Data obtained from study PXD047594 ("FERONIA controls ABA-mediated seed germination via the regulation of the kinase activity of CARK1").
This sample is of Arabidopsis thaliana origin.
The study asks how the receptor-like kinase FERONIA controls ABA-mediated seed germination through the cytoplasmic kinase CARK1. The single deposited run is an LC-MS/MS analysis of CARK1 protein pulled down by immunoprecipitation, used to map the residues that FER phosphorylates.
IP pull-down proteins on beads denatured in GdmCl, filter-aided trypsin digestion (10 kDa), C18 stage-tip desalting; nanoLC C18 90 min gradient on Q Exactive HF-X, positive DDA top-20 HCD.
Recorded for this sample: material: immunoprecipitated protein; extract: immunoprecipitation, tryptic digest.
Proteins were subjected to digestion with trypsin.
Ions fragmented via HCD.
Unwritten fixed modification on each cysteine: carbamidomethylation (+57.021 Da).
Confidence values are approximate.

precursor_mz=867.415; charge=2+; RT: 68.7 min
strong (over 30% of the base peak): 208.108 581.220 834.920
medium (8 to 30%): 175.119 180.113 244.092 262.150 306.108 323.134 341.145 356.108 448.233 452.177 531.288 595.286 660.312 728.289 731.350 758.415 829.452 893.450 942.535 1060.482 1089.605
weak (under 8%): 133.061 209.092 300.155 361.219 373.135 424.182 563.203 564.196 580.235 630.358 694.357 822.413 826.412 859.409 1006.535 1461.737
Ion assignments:
  175.119 y1
  262.150 y2
  361.219 y3
  595.286 y5
  694.357 y6
  822.413 y7
  893.450 y8
  1006.535 y9
  323.134 b3
  452.177 b4
  581.220 b5
  728.289 b6
  531.288 y5-CH4SO
  630.358 y6-CH4SO
  758.415 y7-CH4SO
  829.452 y8-CH4SO
  942.535 y9-CH4SO
  1089.605 y10-CH4SO
  208.108 b2-H2O
  209.092 b2-NH3
  306.108 b3-NH3
  563.203 b5-H2O
  564.196 b5-NH3
  424.182 a4
  356.108 N(-nh3)EE internal
Candidate: QPN(-nh3)EEFLAQVSM(ox)VSR, 55% / Q(-nh3)PNEEFLAQVSM(ox)VSR, 20%
Same sequence; the site is what is uncertain.